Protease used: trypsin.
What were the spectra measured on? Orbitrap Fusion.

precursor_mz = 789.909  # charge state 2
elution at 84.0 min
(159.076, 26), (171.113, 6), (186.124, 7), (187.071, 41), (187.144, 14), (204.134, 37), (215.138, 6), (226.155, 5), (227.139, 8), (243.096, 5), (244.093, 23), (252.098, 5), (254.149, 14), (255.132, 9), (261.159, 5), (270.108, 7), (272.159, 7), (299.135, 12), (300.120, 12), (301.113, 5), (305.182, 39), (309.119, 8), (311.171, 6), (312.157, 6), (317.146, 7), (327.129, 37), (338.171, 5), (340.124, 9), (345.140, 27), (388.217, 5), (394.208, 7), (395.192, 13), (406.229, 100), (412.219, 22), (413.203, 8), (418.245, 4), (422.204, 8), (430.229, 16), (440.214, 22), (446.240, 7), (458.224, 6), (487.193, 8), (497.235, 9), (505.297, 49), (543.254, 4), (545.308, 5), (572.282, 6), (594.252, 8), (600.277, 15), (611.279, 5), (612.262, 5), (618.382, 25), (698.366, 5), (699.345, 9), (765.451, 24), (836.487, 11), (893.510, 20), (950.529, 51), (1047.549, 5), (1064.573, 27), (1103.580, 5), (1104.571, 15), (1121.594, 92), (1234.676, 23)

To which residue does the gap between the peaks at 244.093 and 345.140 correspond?
gap=101.047; residue=threonine (T); residue mass=101.048

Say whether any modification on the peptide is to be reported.
Modifications to report: none.

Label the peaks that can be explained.
y2 +GK: 204.134
y3 +T: 305.182
y4 +T: 406.229
y5 +V: 505.297
y6 +L: 618.382
y7 +F: 765.451
y8 +A: 836.487
y9 +G: 893.510
y10 +G: 950.529
y11 +N: 1064.573
y12 +G: 1121.594
y13 +L: 1234.676
b2 +GE: 187.071
b3 +G: 244.093
b4 +T: 345.140
b5 +L: 458.224
y2-H2O: 186.124
y4-H2O: 388.217
y11-NH3: 1047.549
y12-H2O: 1103.580
y12-NH3: 1104.571
b4-H2O: 327.129
b5-H2O: 440.214
b6-H2O: 497.235
b7-H2O: 611.279
b7-NH3: 612.262
a2: 159.076
a4: 317.146
a5: 430.229
int. LG: 171.113
int. TL-CO: 187.144
int. TL: 215.138
int. GTL-H2O: 254.149
int. FL: 261.159
int. GTL: 272.159

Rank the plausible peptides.
GEGTLGNGGAFLVTTGK
Conf.: very high, 99%
Could also be: none in contention

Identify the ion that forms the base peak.
The signal at m/z 406.229 corresponds to y4, namely the last 4 residues (TTGK), charge 1+.

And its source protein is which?
Phosphoenolpyruvate carboxykinase (ATP) (pckA, Q5LVJ2, Ruegeria pomeroyi), residues 40 to 56.

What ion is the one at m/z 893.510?
The peak at m/z 893.510 is the ion y9, which here means the last 9 residues (GAFLVTTGK), charge 1+.